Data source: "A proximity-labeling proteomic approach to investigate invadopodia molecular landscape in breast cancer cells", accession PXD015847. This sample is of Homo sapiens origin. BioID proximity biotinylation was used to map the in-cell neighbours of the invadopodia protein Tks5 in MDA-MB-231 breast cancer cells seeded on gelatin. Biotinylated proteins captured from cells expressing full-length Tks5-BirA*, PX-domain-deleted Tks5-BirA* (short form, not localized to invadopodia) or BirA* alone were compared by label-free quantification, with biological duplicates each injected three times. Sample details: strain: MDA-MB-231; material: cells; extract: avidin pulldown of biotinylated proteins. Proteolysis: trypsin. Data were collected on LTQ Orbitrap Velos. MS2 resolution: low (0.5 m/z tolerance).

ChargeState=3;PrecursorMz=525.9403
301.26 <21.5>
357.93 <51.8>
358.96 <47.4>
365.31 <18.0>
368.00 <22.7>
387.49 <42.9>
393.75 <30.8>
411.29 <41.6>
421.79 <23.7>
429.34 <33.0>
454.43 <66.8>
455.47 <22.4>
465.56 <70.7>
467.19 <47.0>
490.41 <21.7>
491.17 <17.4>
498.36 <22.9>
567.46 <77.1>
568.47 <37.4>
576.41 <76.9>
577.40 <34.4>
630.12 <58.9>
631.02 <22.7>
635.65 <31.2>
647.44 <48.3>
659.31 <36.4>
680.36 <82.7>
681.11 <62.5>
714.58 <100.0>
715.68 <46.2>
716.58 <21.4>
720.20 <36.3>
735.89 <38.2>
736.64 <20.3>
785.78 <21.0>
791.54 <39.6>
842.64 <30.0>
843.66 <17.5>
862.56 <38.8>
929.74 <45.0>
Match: HYQFASGAFLH(+57.02)IK, probability 0.85
PTMs: carbamidomethylation on H11 | Matched intensity: 57% | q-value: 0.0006 | From protein: Programmed cell death 6-interacting protein (PDCD6IP, Q8WUM4) | Residues: 152-164 | Taxon: Homo sapiens | Observed mass: 1574.799 Da
Peak annotations:
- y3+, 454.43
- y4+, 567.46
- y5+, 714.58
- y7+, 842.64
- y7++, 421.79
- y8+, 929.74
- y8++, 465.56
- y12++, 720.20
- b2+, 301.26
- b3+, 429.34
- b4+, 576.41
- b5+, 647.44
- b6++, 368.00
- b7+, 791.54
- b8+, 862.56
- b11++, 659.31
- b3-H2O+, 411.29
- y3+ iso1, 455.47
- y4+ iso1, 568.47
- b4+ iso1, 577.40
- y7+ iso1, 843.66